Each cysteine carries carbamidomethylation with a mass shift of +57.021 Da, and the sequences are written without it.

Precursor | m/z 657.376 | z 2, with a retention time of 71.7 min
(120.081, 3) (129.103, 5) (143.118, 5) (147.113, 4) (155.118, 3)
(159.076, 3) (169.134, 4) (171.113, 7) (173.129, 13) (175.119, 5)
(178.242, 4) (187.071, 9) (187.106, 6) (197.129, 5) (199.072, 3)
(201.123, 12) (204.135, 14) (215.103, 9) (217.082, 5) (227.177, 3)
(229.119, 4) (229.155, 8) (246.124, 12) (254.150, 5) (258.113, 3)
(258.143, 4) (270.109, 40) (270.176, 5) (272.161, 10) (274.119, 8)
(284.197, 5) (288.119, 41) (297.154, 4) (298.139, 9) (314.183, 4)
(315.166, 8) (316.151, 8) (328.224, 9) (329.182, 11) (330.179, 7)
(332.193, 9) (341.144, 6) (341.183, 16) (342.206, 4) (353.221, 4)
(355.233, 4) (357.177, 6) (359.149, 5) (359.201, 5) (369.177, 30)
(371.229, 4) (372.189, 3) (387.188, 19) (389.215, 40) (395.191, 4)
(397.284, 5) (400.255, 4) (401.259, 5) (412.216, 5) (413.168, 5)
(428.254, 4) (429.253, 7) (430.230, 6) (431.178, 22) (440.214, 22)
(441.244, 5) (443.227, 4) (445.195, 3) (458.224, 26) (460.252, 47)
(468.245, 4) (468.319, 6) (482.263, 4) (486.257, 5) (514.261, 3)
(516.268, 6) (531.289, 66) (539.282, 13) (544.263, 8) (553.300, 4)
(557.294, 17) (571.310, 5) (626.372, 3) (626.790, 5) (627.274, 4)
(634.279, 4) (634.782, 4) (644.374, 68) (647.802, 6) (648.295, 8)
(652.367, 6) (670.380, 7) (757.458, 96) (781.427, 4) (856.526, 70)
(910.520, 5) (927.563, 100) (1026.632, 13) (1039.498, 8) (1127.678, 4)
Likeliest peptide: ADTVAVILAAGQGK
Confidence: secure
Formula: C57H100N16O19
Intensity explained: 74%
Observed mass: 1312.737 Da
Residues the ladder does not order: A1-D2
Labelled peaks: 129.10 = y1-H2O, 143.12 = int(VA-CO), 147.11 = y1, 159.08 = a2, 171.11 = int(VA), 173.13 = int(TV-CO), 187.07 = b2, 187.11 = y2-NH3, 199.07 = int(DT-H2O), 201.12 = int(TV), 204.14 = y2, 217.08 = int(DT), 227.18 = int(IL), 254.15 = int(TVA-H2O), 270.11 = b3-H2O, 272.16 = int(TVA), 284.20 = int(AVI), 288.12 = b3, 298.14 = int(DTV-H2O), 314.18 = y3-H2O, 315.17 = y3-NH3, 316.15 = int(DTV), 332.19 = y3, 369.18 = b4-H2O, 371.23 = int(TVAV), 372.19 = y4-NH3, 387.19 = b4, 389.22 = y4, 397.28 = int(AVIL), 430.23 = a5, 440.21 = b5-H2O, 443.23 = y5-NH3, 458.22 = b5, 460.25 = y5, 514.26 = y6-NH3, 531.29 = y6, 539.28 = b6-H2O, 557.29 = b6, 644.37 = y7, 652.37 = b7-H2O, 670.38 = b7, 757.46 = y8, 856.53 = y9, 927.56 = y10, 1026.63 = y11, 1127.68 = y12

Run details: The sample is from Moorella thermoacetica ATCC 39073. The sample: strain: ATCC 39073. For digestion, trypsin was used. The fragmentation method was HCD, and the measurements were made on Orbitrap Fusion Lumos.